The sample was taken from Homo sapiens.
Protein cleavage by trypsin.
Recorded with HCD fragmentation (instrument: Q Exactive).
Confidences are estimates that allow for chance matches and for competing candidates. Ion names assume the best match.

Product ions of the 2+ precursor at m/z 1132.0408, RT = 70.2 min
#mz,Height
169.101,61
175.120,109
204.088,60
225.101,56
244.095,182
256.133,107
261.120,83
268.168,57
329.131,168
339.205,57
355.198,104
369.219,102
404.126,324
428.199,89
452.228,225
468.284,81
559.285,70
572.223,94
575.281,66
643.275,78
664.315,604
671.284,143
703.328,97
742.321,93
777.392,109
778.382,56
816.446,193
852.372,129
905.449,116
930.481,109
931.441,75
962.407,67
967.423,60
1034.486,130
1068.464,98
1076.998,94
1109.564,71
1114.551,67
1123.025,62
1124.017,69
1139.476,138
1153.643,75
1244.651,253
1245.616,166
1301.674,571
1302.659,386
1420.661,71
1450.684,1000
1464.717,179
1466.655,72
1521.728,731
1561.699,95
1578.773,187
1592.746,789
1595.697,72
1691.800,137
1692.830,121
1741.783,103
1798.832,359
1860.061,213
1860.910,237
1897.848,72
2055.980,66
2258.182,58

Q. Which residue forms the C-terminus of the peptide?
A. Arginine, written R.

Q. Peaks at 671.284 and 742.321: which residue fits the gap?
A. The interval measures 71.037 and matches alanine (A), residue mass 71.037.

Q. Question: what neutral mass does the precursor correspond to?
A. 2262.067 Da, calculated as (m/z − 1.00728) × 2.

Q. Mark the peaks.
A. y1 175.120, y3 452.228, y5 664.315, y6 777.392, y7 905.449, y8 1034.486, y10 1244.651, y11 1301.674, y12 1464.717, y13 1521.728, y14 1592.746, y17²⁺ 930.481, b2 244.095, b3 404.126, b5 572.223, b6 671.284, b7 742.321, b9 962.407, p-H2O²⁺ 1123.025, internal-PAV 268.168, internal-C[Carbamidomethyl]PA 329.131, internal-QLP 339.205, internal-C[Carbamidomethyl]PAV 428.199

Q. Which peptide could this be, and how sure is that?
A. {"DQC[Carbamidomethyl]PAVAGYGPIEQLPDYNR": "very strong"}